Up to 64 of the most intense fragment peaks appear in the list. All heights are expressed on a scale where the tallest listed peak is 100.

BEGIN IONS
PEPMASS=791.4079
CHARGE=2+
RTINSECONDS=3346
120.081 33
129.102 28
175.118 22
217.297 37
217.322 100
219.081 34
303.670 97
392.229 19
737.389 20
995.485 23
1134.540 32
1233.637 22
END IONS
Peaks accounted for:
b2 219.081
immonium F 120.081
y10-NH3 1134.540
y9 995.485
y1 175.118
y11-NH3 1233.637
y7 737.389
Matches: {"SMIVREESLAGFSR": "strong, 90%"}
Chemical formula: C67H112N20O22S | Calculated mass: 1580.7981 Da | Matched intensity: 40% | Bond coverage: 4 of 13 | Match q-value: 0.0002 | Protein match: Ribonuclease 3 (rnc, Q8DT66) | Residues: 79-92 | Species: Streptococcus mutans | Stretches of unproven order: S1-M2, I3-R5, S8-S13

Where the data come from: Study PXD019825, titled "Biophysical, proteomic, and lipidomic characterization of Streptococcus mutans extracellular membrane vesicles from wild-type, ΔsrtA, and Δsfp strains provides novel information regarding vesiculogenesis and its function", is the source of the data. This one is from Streptococcus mutans serotype C. Digestion was done with trypsin. Instrument of acquisition: Q Exactive HF.